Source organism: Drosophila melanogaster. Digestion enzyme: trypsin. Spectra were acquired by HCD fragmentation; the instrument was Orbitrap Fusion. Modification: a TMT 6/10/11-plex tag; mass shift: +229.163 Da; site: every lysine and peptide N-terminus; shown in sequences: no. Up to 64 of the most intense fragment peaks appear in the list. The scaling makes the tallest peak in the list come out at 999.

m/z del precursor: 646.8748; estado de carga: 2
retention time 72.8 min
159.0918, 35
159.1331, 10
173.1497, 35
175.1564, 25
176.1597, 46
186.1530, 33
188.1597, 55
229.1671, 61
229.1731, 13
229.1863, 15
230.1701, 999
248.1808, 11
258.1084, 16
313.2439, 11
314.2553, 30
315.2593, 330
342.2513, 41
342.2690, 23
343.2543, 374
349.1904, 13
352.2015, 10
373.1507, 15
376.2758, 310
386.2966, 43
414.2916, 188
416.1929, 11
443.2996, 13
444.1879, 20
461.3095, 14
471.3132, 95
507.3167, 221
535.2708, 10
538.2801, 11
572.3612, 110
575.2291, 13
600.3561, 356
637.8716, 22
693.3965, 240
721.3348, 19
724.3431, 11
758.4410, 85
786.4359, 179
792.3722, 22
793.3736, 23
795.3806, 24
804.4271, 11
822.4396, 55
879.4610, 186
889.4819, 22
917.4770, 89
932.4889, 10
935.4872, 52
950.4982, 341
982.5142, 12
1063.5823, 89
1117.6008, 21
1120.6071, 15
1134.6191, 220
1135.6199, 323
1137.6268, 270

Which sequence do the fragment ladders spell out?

The precursor's neutral mass is 1291.735 Da, given m/z 646.8748 and charge 2+.

The y series goes from the C-terminus, and its starting value is water plus a proton (19.018):
y1 376.2758: +357.2580 = K(+229.16)
y2 507.3167: +131.0409 = M
y3 693.3965: +186.0798 = W
y4 822.4396: +129.0431 = E
y5 879.4610: +57.0214 = G
y6 950.4982: +71.0372 = A
Mass difference, last y ion to MH+: 342.24 = L/I with the terminal +229.16

In the b series, reading runs from the N-terminus and begins at a proton (1.007):
b1 343.2543: +342.2470 = L/I with the terminal +229.16
b2 414.2916: +71.0373 = A
b3 471.3132: +57.0216 = G
b4 600.3561: +129.0429 = E
b5 786.4359: +186.0798 = W
b6 917.4770: +131.0411 = M
From the final b ion to the full peptide (MH+, water subtracted): 357.25 = K(+229.16)

The matched peptide is IAGEWMK, calculated mass 1291.736 Da. The masses do not tell L from I, so that choice is not read from the ladders.

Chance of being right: 99%
Fragment annotation: 159.0918 (imm. W) | 230.1701 (intact tag) | 258.1084 (AGE internal) | 315.2593 (a1) | 343.2543 (b1) | 373.1507 (GEW internal) | 376.2758 (y1) | 386.2966 (a2) | 414.2916 (b2) | 444.1879 (AGEW internal) | 471.3132 (b3) | 507.3167 (y2) | 572.3612 (a4) | 600.3561 (b4) | 637.8716 (parent-H2O(2+)) | 693.3965 (y3) | 758.4410 (a5) | 786.4359 (b5) | 804.4271 (y4-H2O) | 822.4396 (y4) | 879.4610 (y5) | 889.4819 (a6) | 917.4770 (b6) | 932.4889 (y6-H2O) | 950.4982 (y6)